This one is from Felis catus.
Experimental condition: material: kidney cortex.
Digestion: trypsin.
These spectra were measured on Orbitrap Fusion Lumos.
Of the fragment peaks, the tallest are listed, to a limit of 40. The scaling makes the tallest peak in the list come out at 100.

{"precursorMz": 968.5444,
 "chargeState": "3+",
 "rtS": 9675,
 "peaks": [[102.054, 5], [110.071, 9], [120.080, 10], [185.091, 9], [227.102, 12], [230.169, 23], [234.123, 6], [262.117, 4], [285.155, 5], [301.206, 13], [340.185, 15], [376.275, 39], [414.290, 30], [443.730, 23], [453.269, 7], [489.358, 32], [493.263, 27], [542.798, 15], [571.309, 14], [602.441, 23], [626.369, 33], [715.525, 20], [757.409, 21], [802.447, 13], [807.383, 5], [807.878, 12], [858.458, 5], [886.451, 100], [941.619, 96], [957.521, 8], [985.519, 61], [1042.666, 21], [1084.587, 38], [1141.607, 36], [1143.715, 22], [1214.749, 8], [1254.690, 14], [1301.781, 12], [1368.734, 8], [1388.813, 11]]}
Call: [+229.1629]-ALPDMEVVGLNFSSATTPELLLK[+229.1629]
Assignment confidence: firm, 99%
Other contenders: none found
Monoisotopic mass: 2902.6131 Da | Explained intensity: 85% | Backbone bonds with an ion: 20 of 22 | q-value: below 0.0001 | Precursor neutral mass: 2902.611 Da
Fragment assignments:
E immonium: 102.054
F immonium: 120.080
int(PE): 227.102
intact tag: 230.169
int(NF-CO): 234.123
int(NF): 262.117
int(GLN): 285.155
b1: 301.206
int(PEL): 340.185
y1: 376.275
b2: 414.290
int(PELL): 453.269
y2: 489.358
y3: 602.441
b4: 626.369
y4: 715.525
b5: 757.409
a6: 858.458
b6: 886.451
y6: 941.619
a7: 957.521
b7: 985.519
y7: 1042.666
b8: 1084.587
b9: 1141.607
y8: 1143.715
y9: 1214.749
b10: 1254.690
y10: 1301.781
b11: 1368.734
y11: 1388.813